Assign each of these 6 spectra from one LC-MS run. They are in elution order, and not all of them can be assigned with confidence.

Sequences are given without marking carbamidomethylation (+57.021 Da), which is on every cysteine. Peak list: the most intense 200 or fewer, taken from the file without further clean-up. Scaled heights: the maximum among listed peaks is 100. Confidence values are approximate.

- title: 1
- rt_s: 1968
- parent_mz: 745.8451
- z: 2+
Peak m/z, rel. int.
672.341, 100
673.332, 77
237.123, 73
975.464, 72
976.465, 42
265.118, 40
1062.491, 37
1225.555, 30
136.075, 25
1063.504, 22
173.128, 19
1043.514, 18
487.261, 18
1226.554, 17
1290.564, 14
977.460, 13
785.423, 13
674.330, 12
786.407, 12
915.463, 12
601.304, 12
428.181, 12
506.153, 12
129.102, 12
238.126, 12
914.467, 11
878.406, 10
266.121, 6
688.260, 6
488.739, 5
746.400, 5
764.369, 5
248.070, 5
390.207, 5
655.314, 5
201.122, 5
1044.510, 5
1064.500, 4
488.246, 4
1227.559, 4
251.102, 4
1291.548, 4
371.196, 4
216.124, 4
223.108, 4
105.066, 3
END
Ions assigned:
- a2, 173.128
- b2, 201.122
- y3, 390.207
- int(SCQ(deam)E), 506.153
- y6-NH3, 655.314
- y6, 672.341
- b6-H2O, 688.260
- y7, 785.423
- y8, 914.467
- y8 M+1, 915.463
- y9, 1043.514
- y9 M+1, 1044.510
- y11, 1290.564
Peptide: SISCQ(deam)EIPGQQSR
Assignment confidence: long shot, 35%

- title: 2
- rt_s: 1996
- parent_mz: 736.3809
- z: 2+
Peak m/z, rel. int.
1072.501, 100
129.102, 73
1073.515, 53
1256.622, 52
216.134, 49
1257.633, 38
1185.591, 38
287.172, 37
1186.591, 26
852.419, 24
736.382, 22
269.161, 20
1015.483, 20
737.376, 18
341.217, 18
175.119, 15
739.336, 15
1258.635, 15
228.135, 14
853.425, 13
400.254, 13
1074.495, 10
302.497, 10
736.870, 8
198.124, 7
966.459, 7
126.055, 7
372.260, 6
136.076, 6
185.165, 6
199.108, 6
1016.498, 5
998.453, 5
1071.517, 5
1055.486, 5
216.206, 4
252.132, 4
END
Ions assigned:
- Y immonium, 136.076
- y1, 175.119
- b2-H2O, 198.124
- b2-NH3, 199.108
- b2, 216.134
- int(LN), 228.135
- b3-H2O, 269.161
- b3, 287.172
- a4, 372.260
- b4, 400.254
- parent(2+), 736.382
- y6, 739.336
- y7, 852.419
- y7 M+1, 853.425
- y8-NH3, 998.453
- y8, 1015.483
- y9-NH3, 1055.486
- y9, 1072.501
- y10, 1185.591
- y10 M+1, 1186.591
- y11, 1256.622
- y11 M+1, 1257.633
- y11 M+2, 1258.635
Peptide: SKAIGYLNTGYQ(deam)R
Assignment confidence: likely, 75%
Not ruled out: SKAIGYLN(deam)TGYQR (long shot, 20%)
Positional isomers that this scan does not fully resolve.
Organism: Homo sapiens

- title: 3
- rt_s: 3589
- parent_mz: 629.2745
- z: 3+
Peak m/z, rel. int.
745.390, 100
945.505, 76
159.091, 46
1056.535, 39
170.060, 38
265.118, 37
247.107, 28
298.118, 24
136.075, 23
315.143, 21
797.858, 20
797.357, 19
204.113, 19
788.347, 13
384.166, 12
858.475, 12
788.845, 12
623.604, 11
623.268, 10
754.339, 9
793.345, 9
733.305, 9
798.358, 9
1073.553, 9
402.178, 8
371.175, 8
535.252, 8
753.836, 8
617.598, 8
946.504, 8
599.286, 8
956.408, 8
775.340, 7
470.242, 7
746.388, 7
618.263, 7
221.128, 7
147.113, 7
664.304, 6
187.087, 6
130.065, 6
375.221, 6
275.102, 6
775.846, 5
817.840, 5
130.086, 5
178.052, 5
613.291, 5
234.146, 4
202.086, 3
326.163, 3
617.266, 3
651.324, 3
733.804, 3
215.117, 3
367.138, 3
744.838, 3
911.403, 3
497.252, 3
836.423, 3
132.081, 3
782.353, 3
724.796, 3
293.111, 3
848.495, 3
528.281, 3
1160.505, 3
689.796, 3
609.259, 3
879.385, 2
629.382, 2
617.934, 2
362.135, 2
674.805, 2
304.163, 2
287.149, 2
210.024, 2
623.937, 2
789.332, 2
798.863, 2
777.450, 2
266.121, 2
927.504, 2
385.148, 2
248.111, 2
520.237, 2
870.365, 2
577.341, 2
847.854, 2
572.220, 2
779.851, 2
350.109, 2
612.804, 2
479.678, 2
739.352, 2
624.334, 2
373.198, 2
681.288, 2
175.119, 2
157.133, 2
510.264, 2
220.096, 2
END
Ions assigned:
- y1-NH3, 130.086
- Y immonium, 136.075
- y1, 147.113
- y2, 234.146
- a2, 265.118
- a2 M+1, 266.121
- b2-H2O, 275.102
- b2, 293.111
- b3-H2O, 362.135
- y11-H2O(2+), 609.259
- y11(2+), 618.263
- parent-H2O(3+), 623.268
- parent-H2O(3+) M+1, 623.604
- parent-H2O(3+) M+2, 623.937
- y5, 624.334
- y12(2+), 674.805
- y14-H2O(2+), 744.838
- y14(2+), 753.836
- y14(2+) M+1, 754.339
- y15-H2O(2+), 788.347
- y15-H2O(2+) M+1, 788.845
- y15(2+), 797.357
- y15(2+) M+1, 797.858
- y15(2+) M+2, 798.358
- y15(2+) M+3, 798.863
Peptide: EYSGTIASEANTYLNSK plus a calcium ion in place of two protons (+37.947 Da), site not determined
Assignment confidence: long shot, 35%

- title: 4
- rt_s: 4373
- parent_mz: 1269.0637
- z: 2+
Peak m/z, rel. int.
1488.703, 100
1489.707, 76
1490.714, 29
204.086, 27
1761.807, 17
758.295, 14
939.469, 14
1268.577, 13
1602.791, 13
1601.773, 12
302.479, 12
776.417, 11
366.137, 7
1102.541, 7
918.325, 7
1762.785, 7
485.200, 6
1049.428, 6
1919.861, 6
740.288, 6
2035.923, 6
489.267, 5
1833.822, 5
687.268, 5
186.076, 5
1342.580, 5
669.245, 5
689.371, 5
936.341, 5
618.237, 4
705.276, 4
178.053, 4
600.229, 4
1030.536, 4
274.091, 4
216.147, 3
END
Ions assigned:
- b6-H2O, 485.200
- y4, 489.267
- b7-H2O, 600.229
- b7, 618.237
- b8-H2O, 687.268
- y6, 689.371
- b8, 705.276
- b9-H2O, 758.295
- y7, 776.417
- b10-H2O, 918.325
- b10, 936.341
- y8, 939.469
- b11, 1049.428
- y9, 1102.541
- y12, 1488.703
- y12 M+1, 1489.707
- y12 M+2, 1490.714
- y13, 1601.773
- y14, 1761.807
- y16, 1919.861
Peptide: SGAGTEDSACIPW(diox)AYYSTVDQVK
Assignment confidence: toss-up, 40%

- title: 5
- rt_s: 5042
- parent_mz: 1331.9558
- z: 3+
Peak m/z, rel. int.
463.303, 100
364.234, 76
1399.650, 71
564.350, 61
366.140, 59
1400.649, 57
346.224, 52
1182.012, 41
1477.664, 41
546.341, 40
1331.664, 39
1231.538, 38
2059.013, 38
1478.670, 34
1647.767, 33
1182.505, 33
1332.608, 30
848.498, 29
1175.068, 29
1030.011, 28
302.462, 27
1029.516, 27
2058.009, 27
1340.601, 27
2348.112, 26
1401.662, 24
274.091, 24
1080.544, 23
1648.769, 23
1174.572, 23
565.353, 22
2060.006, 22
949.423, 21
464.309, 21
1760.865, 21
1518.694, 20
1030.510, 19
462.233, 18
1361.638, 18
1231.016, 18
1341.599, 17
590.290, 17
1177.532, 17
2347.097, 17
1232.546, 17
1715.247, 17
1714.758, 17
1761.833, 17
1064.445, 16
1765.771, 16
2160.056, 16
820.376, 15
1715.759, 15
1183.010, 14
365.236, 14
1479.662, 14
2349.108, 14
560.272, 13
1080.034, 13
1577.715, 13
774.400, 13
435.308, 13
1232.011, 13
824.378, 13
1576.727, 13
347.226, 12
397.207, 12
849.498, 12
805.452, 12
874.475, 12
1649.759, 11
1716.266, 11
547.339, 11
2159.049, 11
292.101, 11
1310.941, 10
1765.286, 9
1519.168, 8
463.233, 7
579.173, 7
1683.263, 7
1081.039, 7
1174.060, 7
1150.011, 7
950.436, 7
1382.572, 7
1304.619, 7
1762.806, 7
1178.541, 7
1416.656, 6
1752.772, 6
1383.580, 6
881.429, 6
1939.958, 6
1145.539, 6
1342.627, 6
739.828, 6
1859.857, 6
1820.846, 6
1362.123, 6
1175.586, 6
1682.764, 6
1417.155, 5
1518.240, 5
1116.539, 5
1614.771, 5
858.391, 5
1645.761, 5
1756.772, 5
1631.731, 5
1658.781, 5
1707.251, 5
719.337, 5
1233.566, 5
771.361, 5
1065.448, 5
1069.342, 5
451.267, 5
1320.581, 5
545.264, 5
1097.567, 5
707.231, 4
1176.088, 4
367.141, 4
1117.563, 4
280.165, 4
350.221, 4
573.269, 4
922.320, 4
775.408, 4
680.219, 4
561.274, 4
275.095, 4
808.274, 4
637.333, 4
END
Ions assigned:
- b11-NH3, 1080.544
- b11, 1097.567
- y21(2+), 1145.539
- y22(2+), 1174.060
- y25(2+), 1399.650
- y27(2+), 1477.664
- b15, 1647.767
- b15 M+1, 1648.769
- b15 M+2, 1649.759
- y33(2+), 1762.806
- y22, 2347.097
- y22 M+1, 2348.112
- y22 M+2, 2349.108
Peptide: LQVEPAVDTSGVQCYGPGIEGQGVFREATTEFSVDAR and an aluminium ion in place of three protons (+23.958 Da), position not fixed by the fragments
Assignment confidence: toss-up, 40%

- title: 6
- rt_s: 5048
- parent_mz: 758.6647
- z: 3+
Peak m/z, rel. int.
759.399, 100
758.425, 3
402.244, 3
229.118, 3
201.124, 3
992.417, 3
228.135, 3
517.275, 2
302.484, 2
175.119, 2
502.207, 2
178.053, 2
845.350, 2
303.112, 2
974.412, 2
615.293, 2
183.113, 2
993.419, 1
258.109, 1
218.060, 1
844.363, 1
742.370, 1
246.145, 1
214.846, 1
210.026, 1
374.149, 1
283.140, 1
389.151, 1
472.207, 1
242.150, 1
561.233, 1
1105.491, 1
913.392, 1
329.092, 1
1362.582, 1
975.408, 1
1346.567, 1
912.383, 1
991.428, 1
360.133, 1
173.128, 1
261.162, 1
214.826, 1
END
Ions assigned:
- y2-H2O, 228.135
- y2-NH3, 229.118
- y2, 246.145
- b3, 303.112
- int(CAQ), 360.133
- b4, 374.149
- y3-NH3, 389.151
- int(QLN(deam)D), 472.207
- b5, 502.207
- b6, 615.293
- b8, 845.350
- y8, 912.383
- y8 M+1, 913.392
- b9-H2O, 974.412
- b9-H2O M+1, 975.408
- b9, 992.417
- b9 M+1, 993.419
- b10, 1105.491
- b12, 1362.582
Peptide: AACAQLN(deam)DFLQEYGTQGCQV
Assignment confidence: very likely, 85%
PTMs: deamidation on N7; Molecular formula: C95H144N26O35S2; Theoretical neutral mass: 2272.9729 Da; Share of listed intensity explained: 16%; Bonds covered: 9 of 19; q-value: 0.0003

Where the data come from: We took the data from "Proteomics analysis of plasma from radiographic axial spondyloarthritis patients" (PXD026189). Species: Homo sapiens. Plasma depleted of six abundant proteins (Hu6 affinity cartridge), short SDS-PAGE migration, single band excised, trypsin digestion, label-free LC-MS/MS on Q Exactive HF. Protease: trypsin. Spectrometer: Q Exactive HF.